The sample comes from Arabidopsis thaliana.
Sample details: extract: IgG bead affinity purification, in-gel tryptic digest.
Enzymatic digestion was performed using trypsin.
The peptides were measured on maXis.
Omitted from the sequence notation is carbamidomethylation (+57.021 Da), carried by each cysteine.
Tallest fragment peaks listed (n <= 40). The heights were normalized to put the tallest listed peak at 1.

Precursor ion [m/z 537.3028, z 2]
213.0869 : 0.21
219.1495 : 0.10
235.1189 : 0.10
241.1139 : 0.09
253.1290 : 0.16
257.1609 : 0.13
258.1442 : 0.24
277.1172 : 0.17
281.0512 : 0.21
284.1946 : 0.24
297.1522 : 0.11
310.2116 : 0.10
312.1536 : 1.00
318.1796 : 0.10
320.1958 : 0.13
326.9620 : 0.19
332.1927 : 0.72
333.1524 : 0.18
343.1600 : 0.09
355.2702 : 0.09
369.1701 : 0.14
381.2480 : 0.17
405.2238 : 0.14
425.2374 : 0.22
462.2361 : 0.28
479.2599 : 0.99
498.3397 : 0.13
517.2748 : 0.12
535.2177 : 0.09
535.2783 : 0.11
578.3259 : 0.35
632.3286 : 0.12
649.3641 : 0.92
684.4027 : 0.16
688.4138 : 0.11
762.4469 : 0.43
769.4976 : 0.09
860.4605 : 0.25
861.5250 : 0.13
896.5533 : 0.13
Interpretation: DPVLAVFGQK
How sure: 99%
Not ruled out: n/a
Modifications: none
Molecular formula: C50H80N12O14
Error: -0.6 ppm
Explained intensity: 68%
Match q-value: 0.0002
Order taken from the database: D1-P2, G8-K10
Labelled peaks:
213.0869 : 0.21 b2
219.1495 : 0.10 ?
235.1189 : 0.10 ?
241.1139 : 0.09 ?
253.1290 : 0.16 ?
257.1609 : 0.13 y2-H2O
258.1442 : 0.24 y2-NH3
277.1172 : 0.17 ?
281.0512 : 0.21 ?
284.1946 : 0.24 internal VLA
297.1522 : 0.11 ?
310.2116 : 0.10 internal PVL
312.1536 : 1.00 b3
318.1796 : 0.10 internal AVF
320.1958 : 0.13 ?
326.9620 : 0.19 ?
332.1927 : 0.72 y3
333.1524 : 0.18 internal FGQ
343.1600 : 0.09 ?
355.2702 : 0.09 ?
369.1701 : 0.14 ?
381.2480 : 0.17 internal PVLA
405.2238 : 0.14 ?
425.2374 : 0.22 b4
462.2361 : 0.28 y4-NH3
479.2599 : 0.99 y4
498.3397 : 0.13 ?
517.2748 : 0.12 ?
535.2177 : 0.09 ?
535.2783 : 0.11 ?
578.3259 : 0.35 y5
632.3286 : 0.12 ?
649.3641 : 0.92 y6
684.4027 : 0.16 ?
688.4138 : 0.11 ?
762.4469 : 0.43 y7
769.4976 : 0.09 ?
860.4605 : 0.25 ?
861.5250 : 0.13 y8
896.5533 : 0.13 ?